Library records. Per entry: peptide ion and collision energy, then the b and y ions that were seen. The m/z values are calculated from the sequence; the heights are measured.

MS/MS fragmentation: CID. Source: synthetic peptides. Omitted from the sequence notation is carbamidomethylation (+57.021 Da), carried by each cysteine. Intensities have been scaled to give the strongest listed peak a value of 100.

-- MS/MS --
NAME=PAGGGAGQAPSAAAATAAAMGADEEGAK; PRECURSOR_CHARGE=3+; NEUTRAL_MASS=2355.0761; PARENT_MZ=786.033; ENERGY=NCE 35
226.119, 2% b3
267.132, 1% y5 2+
275.171, 4% y3
283.140, 1% b4
340.162, 2% b5
360.164, 1% y7 2+
404.214, 10% y4
411.199, 4% b6
454.195, 3% y9 2+
468.220, 3% b7
489.713, 1% y10 2+
525.232, 6% y11 2+
533.257, 9% y5
596.279, 8% b8
611.274, 5% y13 2+
646.793, 8% y14 2+
648.284, 26% y6
667.316, 19% b9
682.312, 6% y15 2+
717.830, 6% y16 2+
719.321, 34% y7
753.349, 10% y17 2+
764.369, 20% b10
776.342, 100% y8
845.391, 4% y19 2+
907.383, 29% y9
922.438, 7% b12
973.450, 5% y22 2+
978.420, 21% y10
993.475, 9% b13
1037.479, 5% y24 2+
1049.457, 19% y11
1064.512, 10% b14
1065.990, 11% y25 2+
1094.500, 8% y26 2+
1120.494, 3% y12
1130.019, 6% y27 2+
1135.549, 7% b15
1221.542, 4% y13
1236.597, 3% b16
1292.579, 1% y14
1307.634, 2% b17
1363.616, 1% y15
1378.671, 3% b18
1434.653, 1% y16
1449.708, 3% b19
1580.749, 1% b20
1592.722, 1% y18
1823.834, 1% b23

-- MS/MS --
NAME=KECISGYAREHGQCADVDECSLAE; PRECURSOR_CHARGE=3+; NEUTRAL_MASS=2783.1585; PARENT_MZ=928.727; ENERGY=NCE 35
266.133, 1% b4 2+
309.649, 1% b5 2+
332.182, 3% y3
418.175, 1% b3
419.214, 4% y4
419.692, 2% b7 2+
455.210, 2% b8 2+
531.260, 3% b4
533.261, 6% b9 2+
579.244, 8% y5
618.292, 1% b5
666.312, 24% b11 2+
675.313, 6% b6
694.822, 9% b12 2+
708.287, 10% y6
758.852, 17% b13 2+
838.376, 19% b7
838.867, 19% b14 2+
874.386, 46% b15 2+
909.413, 5% b8
931.899, 11% b16 2+
938.383, 6% y16 2+
981.433, 50% b17 2+
1037.409, 8% y9
1038.947, 100% b18 2+
1055.434, 6% y18 2+
1065.515, 5% b9
1103.468, 63% b19 2+
1108.446, 4% y10
1127.460, 5% y20 2+
1183.483, 28% b20 2+
1184.002, 28% y21 2+
1194.557, 5% b10
1226.999, 57% b21 2+
1268.477, 6% y11
1283.541, 63% b22 2+
1319.060, 39% b23 2+
1328.539, 19% y23 2+
1331.616, 1% b11
1388.638, 3% b12
1396.536, 20% y12
1453.557, 6% y13
1516.696, 1% b13
1590.616, 2% y14
1862.791, 1% b16

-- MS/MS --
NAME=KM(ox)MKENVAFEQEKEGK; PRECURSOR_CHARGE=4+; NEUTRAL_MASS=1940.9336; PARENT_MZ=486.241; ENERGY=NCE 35
147.113, 3% y1
167.092, 1% y3 2+
179.096, 1% b4 3+
197.443, 1% y5 3+
204.093, 31% b3 2+
204.134, 31% y2
222.110, 3% b5 3+
231.140, 3% y4 2+
240.129, 6% y6 3+
260.124, 3% b6 3+
268.140, 1% b4 2+
276.138, 3% b2
283.143, 3% y7 3+
293.147, 1% b7 3+
295.661, 2% y5 2+
332.166, 2% y8 3+
333.177, 11% y3
359.690, 10% y6 2+
365.849, 1% b9 3+
388.868, 4% y10 3+
389.683, 11% b6 2+
407.178, 13% b3
408.863, 5% b10 3+
424.211, 11% y7 2+
426.882, 3% y11 3+
439.217, 20% b7 2+
461.272, 20% y4
474.736, 20% b8 2+
494.564, 2% b12 3+
497.746, 33% y8 2+
512.595, 5% y13 3+
533.264, 100% y9 2+
535.273, 8% b4
537.262, 9% b13 3+
548.270, 21% b9 2+
556.275, 25% y14 3+
580.276, 65% b14 3+
582.798, 17% y10 2+
590.314, 30% y5
599.283, 34% b15 3+
612.791, 23% b10 2+
639.820, 14% y11 2+
664.316, 15% b5
676.820, 6% b11 2+
704.341, 9% y12 2+
718.373, 12% y6
741.342, 19% b12 2+
768.389, 5% y13 2+
778.359, 1% b6
805.389, 14% b13 2+
833.909, 1% y14 2+
847.416, 6% y7
877.427, 1% b7
948.464, 2% b8
994.484, 3% y8
1065.521, 2% y9
1095.533, 1% b9
1224.575, 1% b10

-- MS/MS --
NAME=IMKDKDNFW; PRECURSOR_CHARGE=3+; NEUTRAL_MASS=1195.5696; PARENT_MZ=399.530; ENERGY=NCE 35
187.117, 2% b3 2+
205.097, 43% y1
245.132, 11% b2
308.678, 2% b5 2+
352.166, 4% y2
355.169, 2% y5 2+
366.191, 5% b6 2+
412.682, 1% y6 2+
423.213, 5% b7 2+
466.208, 2% y3
476.730, 30% y7 2+
488.254, 31% b4
496.747, 90% b8 2+
542.250, 100% y8 2+
581.235, 1% y4
616.349, 1% b5
709.330, 1% y5
731.376, 3% b6
824.357, 1% y6
845.419, 1% b7
952.452, 1% y7

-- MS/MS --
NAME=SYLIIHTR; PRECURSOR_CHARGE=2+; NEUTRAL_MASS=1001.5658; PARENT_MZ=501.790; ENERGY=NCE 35
175.119, 6% y1
251.103, 41% b2
263.658, 2% y4 2+
276.167, 15% y2
320.200, 5% y5 2+
364.187, 65% b3
364.211, 65% b6 2+
376.742, 73% y6 2+
413.226, 52% y3
458.274, 8% y7 2+
477.271, 30% b4
526.310, 100% y4
590.355, 6% b5
639.394, 70% y5
727.414, 11% b6
752.478, 48% y6
828.461, 4% b7
915.541, 1% y7

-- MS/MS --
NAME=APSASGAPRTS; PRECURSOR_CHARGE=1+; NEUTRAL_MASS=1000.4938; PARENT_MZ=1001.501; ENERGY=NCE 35
363.199, 3% y3
414.198, 2% b5
460.251, 34% y4
471.220, 30% b6
531.289, 14% y5
542.257, 25% b7
588.310, 26% y6
675.342, 26% y7
746.379, 36% y8
795.411, 68% b9
833.411, 100% y9
896.458, 87% b10
930.464, 28% y10

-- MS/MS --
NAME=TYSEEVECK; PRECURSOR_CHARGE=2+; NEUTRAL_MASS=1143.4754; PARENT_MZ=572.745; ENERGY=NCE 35
265.118, 22% b2
268.131, 1% y4 2+
307.143, 7% y2
352.150, 3% b3
436.186, 9% y3
440.689, 2% y7 2+
481.193, 3% b4
522.221, 4% y8 2+
535.254, 7% y4
610.235, 3% b5
664.297, 6% y5
709.304, 6% b6
793.340, 9% y6
838.346, 3% b7
880.372, 100% y7
998.377, 2% b8
1043.435, 1% y8